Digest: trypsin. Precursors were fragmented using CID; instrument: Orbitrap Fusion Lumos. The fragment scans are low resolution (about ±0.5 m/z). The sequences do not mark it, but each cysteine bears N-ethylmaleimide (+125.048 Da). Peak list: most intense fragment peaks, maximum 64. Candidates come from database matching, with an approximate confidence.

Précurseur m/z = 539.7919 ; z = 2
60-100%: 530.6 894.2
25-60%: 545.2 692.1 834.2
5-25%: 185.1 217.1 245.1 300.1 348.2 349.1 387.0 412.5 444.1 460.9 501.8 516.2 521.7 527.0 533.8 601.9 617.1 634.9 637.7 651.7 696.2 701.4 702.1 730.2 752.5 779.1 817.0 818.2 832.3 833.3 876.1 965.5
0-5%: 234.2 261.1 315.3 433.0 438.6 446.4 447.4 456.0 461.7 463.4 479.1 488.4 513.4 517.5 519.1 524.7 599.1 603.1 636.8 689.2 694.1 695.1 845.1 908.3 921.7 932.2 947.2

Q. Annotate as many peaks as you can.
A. 444.1 y4; 545.2 y5; 692.1 y6; 779.1 y7; 894.2 y8; 185.1 b2; 300.1 b3; 387.0 b4; 533.8 b5; 634.9 b6; 932.2 b9; 527.0 y5-H2O; 947.2 y9-H2O; 516.2 b5-H2O; 617.1 b6-H2O; 530.6 precursor-H2O(2+)

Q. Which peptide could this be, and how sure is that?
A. LADSFTPLSK (99%)

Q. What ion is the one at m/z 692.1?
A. Assignment for m/z 692.1: y6, i.e. the last 6 residues (FTPLSK), charge 1+.